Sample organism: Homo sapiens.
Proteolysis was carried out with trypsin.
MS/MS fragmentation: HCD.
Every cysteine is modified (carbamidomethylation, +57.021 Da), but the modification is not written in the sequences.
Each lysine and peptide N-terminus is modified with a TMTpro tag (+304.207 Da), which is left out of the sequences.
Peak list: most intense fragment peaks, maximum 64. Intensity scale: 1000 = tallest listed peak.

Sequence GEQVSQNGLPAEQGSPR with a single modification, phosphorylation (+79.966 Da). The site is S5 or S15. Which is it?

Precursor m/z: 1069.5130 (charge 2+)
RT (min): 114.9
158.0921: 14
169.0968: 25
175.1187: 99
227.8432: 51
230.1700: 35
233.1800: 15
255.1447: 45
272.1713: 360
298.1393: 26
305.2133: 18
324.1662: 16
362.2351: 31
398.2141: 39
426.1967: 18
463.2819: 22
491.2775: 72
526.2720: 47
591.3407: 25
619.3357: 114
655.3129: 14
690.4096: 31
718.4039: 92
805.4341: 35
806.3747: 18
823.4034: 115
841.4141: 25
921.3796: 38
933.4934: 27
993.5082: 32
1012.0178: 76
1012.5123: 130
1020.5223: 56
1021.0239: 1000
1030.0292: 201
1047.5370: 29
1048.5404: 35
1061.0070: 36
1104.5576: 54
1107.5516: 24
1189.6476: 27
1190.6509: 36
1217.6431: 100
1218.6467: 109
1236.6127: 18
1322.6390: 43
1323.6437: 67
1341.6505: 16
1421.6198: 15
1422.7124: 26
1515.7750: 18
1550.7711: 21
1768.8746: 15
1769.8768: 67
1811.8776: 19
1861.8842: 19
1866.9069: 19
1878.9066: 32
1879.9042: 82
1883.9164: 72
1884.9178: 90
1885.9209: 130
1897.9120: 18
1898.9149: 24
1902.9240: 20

Site: S15. Peptide: GEQVSQNGLPAEQGS[Phospho]PR. Modification at S15 explains y8 at 921.3796, b8 at 1104.5576 and b9 at 1217.6431; modification at S5 does not.

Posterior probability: 0.99
Fragment assignments: 158.0921 (y1-NH3), 175.1187 (y1), 255.1447 (y2-NH3), 272.1713 (y2), 298.1393 (internal PAE), 305.2133 (intact tag), 362.2351 (b1), 398.2141 (y4-H3PO4), 426.1967 (internal PAEQ), 463.2819 (a2), 491.2775 (b2), 526.2720 (y5-H3PO4), 591.3407 (a3), 619.3357 (b3), 655.3129 (y6-H3PO4), 690.4096 (a4), 718.4039 (b4), 805.4341 (b5), 823.4034 (y8-H3PO4), 921.3796 (y8), 933.4934 (b6), 993.5082 (y10-H3PO4), 1020.5223 (precursor-H3PO4++), 1047.5370 (b7), 1048.5404 (b7 13C), 1061.0070 (precursor-NH3++), 1104.5576 (b8), 1107.5516 (y11-H3PO4), 1189.6476 (a9), 1190.6509 (a9 13C), 1217.6431 (b9), 1218.6467 (b9 13C), 1322.6390 (y13-H3PO4), 1323.6437 (y13-H3PO4 13C), 1768.8746 (b15-H3PO4)